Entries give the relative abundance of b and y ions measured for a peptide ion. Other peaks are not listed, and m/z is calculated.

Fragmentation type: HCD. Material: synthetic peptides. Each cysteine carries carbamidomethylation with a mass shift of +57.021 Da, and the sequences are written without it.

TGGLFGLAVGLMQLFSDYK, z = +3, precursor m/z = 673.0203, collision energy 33
  Masse 533.2719 Int. 100 b6
  Masse 646.3559 Int. 75 b7
  Masse 717.3930 Int. 74 b8
  Masse 216.0979 Int. 73 b3
  Masse 147.1128 Int. 41 y1
  Masse 476.2504 Int. 15 b5
  Masse 329.1819 Int. 14 b4
  Masse 516.2469 Int. 11 y8^2

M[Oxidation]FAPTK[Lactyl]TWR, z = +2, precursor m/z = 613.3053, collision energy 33
  Masse 860.4625 Int. 100 y6
  Masse 931.4996 Int. 36 y7
  Masse 295.1111 Int. 34 b2
  Masse 366.1482 Int. 27 b3
  Masse 430.7349 Int. 12 y6^2
  Masse 175.1190 Int. 9 y1
  Masse 1078.5680 Int. 6 y8
  Masse 763.4097 Int. 6 y5
  Masse 462.2459 Int. 4 y3
  Masse 662.3621 Int. 3 y4
  Masse 361.1983 Int. 3 y2
  Masse 466.2534 Int. 2 y7^2
  Masse 382.2085 Int. 1 y5^2

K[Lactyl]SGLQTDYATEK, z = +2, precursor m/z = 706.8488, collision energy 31
  Masse 345.1768 Int. 100 b3
  Masse 1125.5422 Int. 96 y10
  Masse 1212.5742 Int. 67 y11
  Masse 288.1554 Int. 66 b2
  Masse 827.3781 Int. 55 y7
  Masse 955.4367 Int. 51 y8
  Masse 147.1128 Int. 44 y1
  Masse 611.3035 Int. 44 y5
  Masse 458.2609 Int. 38 b4
  Masse 448.2402 Int. 32 y4
  Masse 377.2031 Int. 30 y3
  Masse 276.1554 Int. 26 y2
  Masse 726.3304 Int. 24 y6
  Masse 586.3195 Int. 16 b5
  Masse 1068.5208 Int. 15 y9
  Masse 802.3941 Int. 10 b7
  Masse 1036.4945 Int. 4 b9
  Masse 633.7961 Int. 2 b11^2
  Masse 687.3672 Int. 2 b6
  Masse 1137.5422 Int. 2 b10
  Masse 401.7007 Int. 1 b7^2
  Masse 414.1927 Int. 1 y7^2
  Masse 563.2748 Int. 1 y10^2

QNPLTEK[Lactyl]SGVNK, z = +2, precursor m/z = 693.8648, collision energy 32
  Masse 147.1128 Int. 100 y1
  Masse 1144.6208 Int. 87 y10
  Masse 243.1088 Int. 85 b2
  Masse 934.4840 Int. 69 y8
  Masse 833.4363 Int. 42 y7
  Masse 261.1557 Int. 36 y2
  Masse 504.2776 Int. 34 y5
  Masse 1047.5681 Int. 17 y9
  Masse 340.1616 Int. 15 b3
  Masse 453.2456 Int. 14 b4
  Masse 572.8140 Int. 12 y10^2
  Masse 704.3937 Int. 11 y6
  Masse 970.4840 Int. 4 b8
  Masse 514.2563 Int. 3 b9^2
  Masse 360.2242 Int. 3 y3
  Masse 524.2877 Int. 3 y9^2

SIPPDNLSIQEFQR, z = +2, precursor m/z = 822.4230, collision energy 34
  Masse 298.1761 Int. 100 b3
  Masse 175.1190 Int. 76 y1
  Masse 722.3650 Int. 76 y12^2
  Masse 1346.6699 Int. 24 y11
  Masse 907.4632 Int. 24 y7
  Masse 1134.5902 Int. 14 y9
  Masse 1443.7227 Int. 14 y12
  Masse 1020.5472 Int. 14 y8
  Masse 201.1234 Int. 12 b2
  Masse 1249.6172 Int. 12 y10